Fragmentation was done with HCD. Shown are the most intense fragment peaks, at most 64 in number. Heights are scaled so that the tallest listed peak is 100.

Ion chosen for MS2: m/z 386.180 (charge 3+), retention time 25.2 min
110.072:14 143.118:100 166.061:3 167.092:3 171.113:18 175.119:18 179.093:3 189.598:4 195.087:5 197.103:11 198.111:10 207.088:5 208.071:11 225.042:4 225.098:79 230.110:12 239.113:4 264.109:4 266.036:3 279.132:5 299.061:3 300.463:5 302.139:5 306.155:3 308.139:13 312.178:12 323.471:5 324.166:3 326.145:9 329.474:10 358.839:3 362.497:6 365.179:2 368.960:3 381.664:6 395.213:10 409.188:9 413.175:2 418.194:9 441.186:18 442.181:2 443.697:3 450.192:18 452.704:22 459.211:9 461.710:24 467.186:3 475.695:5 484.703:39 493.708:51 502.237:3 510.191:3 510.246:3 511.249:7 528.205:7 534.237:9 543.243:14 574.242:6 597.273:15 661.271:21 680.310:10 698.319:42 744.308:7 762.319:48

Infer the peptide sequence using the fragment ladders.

For precursor m/z 386.180 and charge 3+: neutral mass 1155.518 Da.

In the y series, reading runs from the C-terminus and begins at water plus a proton (19.018):
y1 175.119: +156.101 = R
y2 312.178: +137.059 = H
y3 459.211: +147.033 = M(+15.99)
y4 574.242: +115.031 = D
y5 661.271: +87.029 = S
y6 762.319: +101.048 = T
Final y -> MH+: 394.21 = residues left unassigned

Reading, N- to C-terminus: (394.21 Da)TSDM(+15.99)HR (unresolved stretches are given as masses).

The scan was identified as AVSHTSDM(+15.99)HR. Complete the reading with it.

AVSH accounts for the 394.21 gap (calc. 394.196).
Total: 1155.509 Da calculated, 1155.518 Da from the precursor.

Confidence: strong, 90%
What each peak is: y1 = 175.119 | y2 = 312.178 | y3 = 459.211 | y3++ = 230.110 | y4 = 574.242 | y5 = 661.271 | y6 = 762.319 | y6++ = 381.664 | y7++ = 450.192 | y7+++ = 300.463 | y8++ = 493.708 | y8+++ = 329.474 | y9++ = 543.243 | y9+++ = 362.497 | b2 = 171.113 | y3-CH4SO = 395.213 | y3-CH4SO++ = 198.111 | y5-CH4SO = 597.273 | y6-CH4SO = 698.319 | y6-H2O = 744.308 | y7-CH4SO++ = 418.194 | y7-H2O++ = 441.186 | y8-CH4SO++ = 461.710 | y8-H2O++ = 484.703 | y9-H2O++ = 534.237 | a2 = 143.118 | int(SH-CO) = 197.103 | int(SH-H2O) = 207.088 | int(SH) = 225.098 | int(HT) = 239.113 | int(VSH-H2O) = 306.155 | int(VSH) = 324.166 | int(SHT) = 326.145 | int(SHTS) = 413.175 | Imm-H = 110.072